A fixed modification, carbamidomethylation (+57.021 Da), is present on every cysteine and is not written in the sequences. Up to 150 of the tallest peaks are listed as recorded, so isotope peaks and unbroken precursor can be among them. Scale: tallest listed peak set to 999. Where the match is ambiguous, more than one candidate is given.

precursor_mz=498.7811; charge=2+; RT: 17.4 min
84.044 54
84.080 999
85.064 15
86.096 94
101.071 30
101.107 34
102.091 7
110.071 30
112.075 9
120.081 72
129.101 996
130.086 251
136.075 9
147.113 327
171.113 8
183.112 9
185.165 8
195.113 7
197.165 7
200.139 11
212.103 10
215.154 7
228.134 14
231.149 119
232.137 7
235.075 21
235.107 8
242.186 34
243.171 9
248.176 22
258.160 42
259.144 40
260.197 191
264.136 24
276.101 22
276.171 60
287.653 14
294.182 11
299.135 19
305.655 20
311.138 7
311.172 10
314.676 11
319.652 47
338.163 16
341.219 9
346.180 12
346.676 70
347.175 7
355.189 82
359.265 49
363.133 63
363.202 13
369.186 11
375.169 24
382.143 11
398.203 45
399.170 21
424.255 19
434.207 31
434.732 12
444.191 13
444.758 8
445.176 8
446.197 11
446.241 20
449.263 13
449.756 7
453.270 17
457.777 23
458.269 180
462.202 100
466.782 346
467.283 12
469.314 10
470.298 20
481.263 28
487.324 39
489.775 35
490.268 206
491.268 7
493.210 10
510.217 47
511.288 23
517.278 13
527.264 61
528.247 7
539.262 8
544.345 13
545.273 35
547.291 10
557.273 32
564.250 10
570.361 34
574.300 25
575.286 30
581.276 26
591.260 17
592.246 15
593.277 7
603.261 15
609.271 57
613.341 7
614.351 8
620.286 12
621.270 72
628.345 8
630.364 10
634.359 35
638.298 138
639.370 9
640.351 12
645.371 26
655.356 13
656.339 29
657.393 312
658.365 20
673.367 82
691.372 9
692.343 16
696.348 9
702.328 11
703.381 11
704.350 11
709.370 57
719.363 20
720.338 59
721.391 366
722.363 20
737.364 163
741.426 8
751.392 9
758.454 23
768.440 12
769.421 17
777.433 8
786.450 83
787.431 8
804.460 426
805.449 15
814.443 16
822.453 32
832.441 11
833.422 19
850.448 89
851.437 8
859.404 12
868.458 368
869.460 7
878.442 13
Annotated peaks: 147.113: y1, 260.197: y2, 359.265: y3, 487.324: y4, 634.359: y5, 721.391: y6, 868.458: y7, 434.732: y7^2+, 276.171: b2, 363.202: b3, 638.298: b5, 319.652: b5^2+, 737.364: b6, 369.186: b6^2+, 850.448: b7, 129.101: y1-18, 130.086: y1-17, 242.186: y2-18, 243.171: y2-17, 469.314: y4-18, 470.298: y4-17, 570.361: y5-64, 657.393: y6-64, 703.381: y6-18, 804.460: y7-64, 851.437: y7-17, 258.160: b2-18, 259.144: b2-17, 346.180: b3-17, 446.241: b4-64, 493.210: b4-17, 574.300: b5-64, 620.286: b5-18, 621.270: b5-17, 311.138: b5-17^2+, 673.367: b6-64, 720.338: b6-17, 786.450: b7-64, 832.441: b7-18, 833.422: b7-17, 101.107: a1, 248.176: a2, 709.370: a6, 822.453: a7, 466.782: prec-64^2+, 489.775: prec-18^2+, 490.268: prec-17^2+, 341.219: int(QVL), 363.133: int(SM(ox)Q), 375.169: int(M(ox)QV), 382.143: int(FSM(ox)), 462.202: int(SM(ox)QV), 84.044: immonium Q-17, 84.080: immonium K-17, 86.096: immonium L/I, 101.071: immonium Q, 120.081: immonium F, 467.283: prec-64^2+ iso1, 869.460: y7 iso1
Peptide call: KFSM(ox)QVLK
ID confidence: confident, 99%
Formula: C45H77N11O12S
Error: +0.3 ppm
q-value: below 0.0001
Protein: Uncharacterized protein (KIW84_057316, A0A9D5ANP0)
Protein positions: 155-162
Organism: Pisum sativum
Neutral mass: 995.548 Da

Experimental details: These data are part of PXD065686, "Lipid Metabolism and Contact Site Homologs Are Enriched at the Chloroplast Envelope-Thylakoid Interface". This sample is of Lathyrus oleraceus origin. Sample details: material: chloroplast membrane fraction; extract: sucrose gradient membrane fraction, in-gel tryptic digest. Digested with trypsin. Measured on Orbitrap Eclipse.